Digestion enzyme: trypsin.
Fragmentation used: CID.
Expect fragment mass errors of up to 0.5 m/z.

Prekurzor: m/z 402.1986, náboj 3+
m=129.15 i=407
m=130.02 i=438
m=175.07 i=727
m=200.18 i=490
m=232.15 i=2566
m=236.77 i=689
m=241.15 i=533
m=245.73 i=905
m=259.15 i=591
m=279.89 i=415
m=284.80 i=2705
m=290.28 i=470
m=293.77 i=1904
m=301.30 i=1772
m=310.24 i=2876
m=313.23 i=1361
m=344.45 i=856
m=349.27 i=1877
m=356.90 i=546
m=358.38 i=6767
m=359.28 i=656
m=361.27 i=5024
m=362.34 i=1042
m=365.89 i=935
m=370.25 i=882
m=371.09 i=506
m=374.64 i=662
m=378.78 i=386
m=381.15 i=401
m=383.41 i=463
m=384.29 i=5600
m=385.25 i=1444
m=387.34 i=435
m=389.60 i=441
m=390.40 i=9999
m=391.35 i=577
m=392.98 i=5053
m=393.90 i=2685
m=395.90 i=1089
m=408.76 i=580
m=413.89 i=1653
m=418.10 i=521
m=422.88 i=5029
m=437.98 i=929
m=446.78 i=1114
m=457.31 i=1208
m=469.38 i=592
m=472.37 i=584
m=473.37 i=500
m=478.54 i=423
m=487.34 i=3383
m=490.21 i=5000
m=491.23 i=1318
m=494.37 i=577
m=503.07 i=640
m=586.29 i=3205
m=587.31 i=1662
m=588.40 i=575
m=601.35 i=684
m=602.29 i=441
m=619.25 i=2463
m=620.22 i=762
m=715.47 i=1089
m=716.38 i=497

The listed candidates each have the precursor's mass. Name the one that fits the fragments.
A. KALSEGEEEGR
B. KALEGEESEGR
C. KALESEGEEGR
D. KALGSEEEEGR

Candidate D.

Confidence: confident
Ions assigned:
y1 +R 175.07
y2 +G 232.15
y3 +E 361.27
y4 +E 490.21
y4++ 245.73
y5 +E 619.25
y5++ 310.24
y6++ +E 374.64
y8++ +GS 446.78
b2 +KA 200.18
b3 +L 313.23
b4 +G 370.25
b5 +S 457.31
b6 +E 586.29
b6++ 293.77
b7 +E 715.47
b7++ 358.38
b8++ +E 422.88
b9++ +E 487.34
y5-H2O++ 301.30
b6-H2O++ 284.80
b7-H2O++ 349.27
b8-H2O++ 413.89
y3 13C 362.34
y4 13C 491.23
b6 13C 587.31
y5 13C 620.22
b7 13C 716.38